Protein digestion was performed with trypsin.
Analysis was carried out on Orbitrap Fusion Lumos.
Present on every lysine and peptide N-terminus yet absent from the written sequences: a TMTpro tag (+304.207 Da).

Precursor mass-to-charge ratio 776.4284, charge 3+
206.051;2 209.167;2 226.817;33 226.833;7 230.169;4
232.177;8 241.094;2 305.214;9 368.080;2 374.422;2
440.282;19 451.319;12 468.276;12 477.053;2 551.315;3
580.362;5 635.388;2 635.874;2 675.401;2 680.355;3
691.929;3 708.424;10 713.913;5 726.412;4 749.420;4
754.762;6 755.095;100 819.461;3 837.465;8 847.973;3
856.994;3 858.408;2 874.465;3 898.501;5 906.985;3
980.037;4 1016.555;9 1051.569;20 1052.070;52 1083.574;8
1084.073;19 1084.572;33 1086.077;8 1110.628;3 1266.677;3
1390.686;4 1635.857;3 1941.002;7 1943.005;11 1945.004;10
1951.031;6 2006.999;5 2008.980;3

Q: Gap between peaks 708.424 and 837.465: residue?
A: The residue mass of glutamate (E) is 129.043, which matches the gap of 129.041.

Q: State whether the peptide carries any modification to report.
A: Yes, the peptide has oxidation on M2.

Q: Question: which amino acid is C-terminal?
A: K, that is, lysine.

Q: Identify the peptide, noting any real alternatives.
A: YM[Oxidation]ENSLKEQEK 99%

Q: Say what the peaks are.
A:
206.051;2[?] 209.167;2[?] 226.817;33[?] 226.833;7[?] 230.169;4[?]
232.177;8[?] 241.094;2[?] 305.214;9[intact tag] 368.080;2[?] 374.422;2[?]
440.282;19[a1] 451.319;12[y1] 468.276;12[b1] 477.053;2[?] 551.315;3[b2-CH4SO]
580.362;5[y2] 635.388;2[y5²⁺] 635.874;2[?] 675.401;2[?] 680.355;3[b3-CH4SO]
691.929;3[y6²⁺] 708.424;10[y3] 713.913;5[?] 726.412;4[?] 749.420;4[?]
754.762;6[?] 755.095;100[p-CH4SO³⁺] 819.461;3[y4-H2O] 837.465;8[y4] 847.973;3[y9-H2O²⁺]
856.994;3[y9²⁺] 858.408;2[b4] 874.465;3[b9²⁺] 898.501;5[?] 906.985;3[?]
980.037;4[?] 1016.555;9[?] 1051.569;20[?] 1052.070;52[?] 1083.574;8[?]
1084.073;19[?] 1084.572;33[?] 1086.077;8[?] 1110.628;3[?] 1266.677;3[?]
1390.686;4[?] 1635.857;3[?] 1941.002;7[?] 1943.005;11[?] 1945.004;10[?]
1951.031;6[?] 2006.999;5[?] 2008.980;3[?]

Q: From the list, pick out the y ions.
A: y1, y2, y3, y4, y5, y6 and y9.

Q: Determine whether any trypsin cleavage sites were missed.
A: 1, namely after K7.